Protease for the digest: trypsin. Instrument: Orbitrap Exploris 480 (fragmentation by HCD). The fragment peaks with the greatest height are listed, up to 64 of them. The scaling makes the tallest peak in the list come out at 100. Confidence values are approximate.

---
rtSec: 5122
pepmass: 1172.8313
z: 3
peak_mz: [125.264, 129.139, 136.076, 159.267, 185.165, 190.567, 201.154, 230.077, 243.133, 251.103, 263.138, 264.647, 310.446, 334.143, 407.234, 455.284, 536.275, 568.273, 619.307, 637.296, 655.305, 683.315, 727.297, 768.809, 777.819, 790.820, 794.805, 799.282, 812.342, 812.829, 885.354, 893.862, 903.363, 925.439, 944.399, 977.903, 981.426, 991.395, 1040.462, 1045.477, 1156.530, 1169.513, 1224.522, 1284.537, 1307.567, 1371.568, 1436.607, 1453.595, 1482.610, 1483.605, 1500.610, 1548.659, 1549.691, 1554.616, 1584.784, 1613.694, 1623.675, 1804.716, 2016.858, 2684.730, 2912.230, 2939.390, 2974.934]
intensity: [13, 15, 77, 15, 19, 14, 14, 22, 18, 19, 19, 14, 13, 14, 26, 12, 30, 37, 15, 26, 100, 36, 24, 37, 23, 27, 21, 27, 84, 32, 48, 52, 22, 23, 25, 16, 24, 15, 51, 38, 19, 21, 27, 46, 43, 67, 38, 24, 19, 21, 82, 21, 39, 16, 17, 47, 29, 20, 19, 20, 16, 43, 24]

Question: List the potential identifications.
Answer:
* STEHLSPNDNENDTSYVIESDEDLEM(ox)EM(ox)LK, probability 99%

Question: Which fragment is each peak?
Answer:
  407.234 y3
  536.275 y4
  683.315 y5
  812.342 y6
  925.439 y7
  1040.462 y8
  1169.513 y9
  1284.537 y10
  1371.568 y11
  1500.610 y12
  1613.694 y13
  568.273 b5
  655.305 b6
  981.426 b9
  1224.522 b11
  1453.595 b13
  727.297 b13 2+
  1554.616 b14
  777.819 b14 2+
  1804.716 b16
  2016.858 b18
  1307.567 y11-CH4SO
  1436.607 y12-CH4SO
  1482.610 y12-H2O
  1549.691 y13-CH4SO
  637.296 b6-H2O
  768.809 b14-H2O 2+
  1623.675 b15-H2O
  812.829 b15-NH3 2+
  893.862 b16-H2O 2+
  230.077 int ND
  243.133 int IE
  251.103 int SY
  263.138 int YV
  136.076 imm Y
  1483.605 y12-H2O M+1

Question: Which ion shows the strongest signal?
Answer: The ion b6 accounts for m/z 655.305: the first 6 residues (STEHLS), charge 1+.

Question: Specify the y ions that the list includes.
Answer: y3, y4, y5, y6, y7, y8, y9, y10, y11, y12 and y13.

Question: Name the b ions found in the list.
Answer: b5, b6, b9, b11, b13, b14, b16 and b18.